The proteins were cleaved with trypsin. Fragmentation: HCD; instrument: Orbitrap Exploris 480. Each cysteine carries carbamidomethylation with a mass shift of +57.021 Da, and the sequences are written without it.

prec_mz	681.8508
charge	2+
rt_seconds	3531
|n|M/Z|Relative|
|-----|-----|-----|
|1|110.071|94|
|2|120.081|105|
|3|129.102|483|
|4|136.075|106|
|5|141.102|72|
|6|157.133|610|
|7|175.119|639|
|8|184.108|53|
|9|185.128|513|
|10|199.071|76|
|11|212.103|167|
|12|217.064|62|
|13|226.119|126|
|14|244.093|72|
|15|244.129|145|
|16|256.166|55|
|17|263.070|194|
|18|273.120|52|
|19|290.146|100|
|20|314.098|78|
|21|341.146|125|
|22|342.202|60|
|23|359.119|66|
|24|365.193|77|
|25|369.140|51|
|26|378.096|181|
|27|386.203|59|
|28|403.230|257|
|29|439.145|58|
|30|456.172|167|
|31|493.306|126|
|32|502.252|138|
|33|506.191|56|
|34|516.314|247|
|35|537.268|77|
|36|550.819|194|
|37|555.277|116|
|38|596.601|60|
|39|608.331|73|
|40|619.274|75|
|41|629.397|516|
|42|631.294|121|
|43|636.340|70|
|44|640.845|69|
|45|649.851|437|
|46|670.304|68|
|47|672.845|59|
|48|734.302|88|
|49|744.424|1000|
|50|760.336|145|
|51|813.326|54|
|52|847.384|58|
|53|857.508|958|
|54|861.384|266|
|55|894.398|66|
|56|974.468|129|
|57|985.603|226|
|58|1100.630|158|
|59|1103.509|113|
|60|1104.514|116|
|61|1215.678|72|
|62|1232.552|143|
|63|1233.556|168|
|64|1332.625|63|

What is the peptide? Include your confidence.
M(+15.99)DDKLDLILDR
How sure: 99%

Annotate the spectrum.
y6 = 744.424, y7 = 857.508, y1 = 175.119, y5 = 629.397, precursor-CH4SO++ = 649.851, y3 = 403.230, y4 = 516.314, y8 = 985.603, y9++ = 550.819, b2 = 263.070, b3 = 378.096, y9 = 1100.630, internal DK = 244.129, y8++ = 493.306, b5-CH4SO = 555.277, y2 = 290.146, b6 = 734.302, b3-CH4SO = 314.098, b2-CH4SO = 199.071, b5 = 619.274, y10++ = 608.331, b6-CH4SO = 670.304, internal LDL = 342.202, precursor-H2O++ = 672.845, y3-NH3 = 386.203, b7 = 847.384, b4 = 506.191, y2-NH3 = 273.120

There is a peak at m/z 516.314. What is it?
It is y4 at m/z 516.314: the last 4 residues (ILDR), charge 1+.

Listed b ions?
b2, b3, b4, b5, b6 and b7.

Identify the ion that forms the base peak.
That peak, m/z 744.424, is y6: the last 6 residues (DLILDR), charge 1+.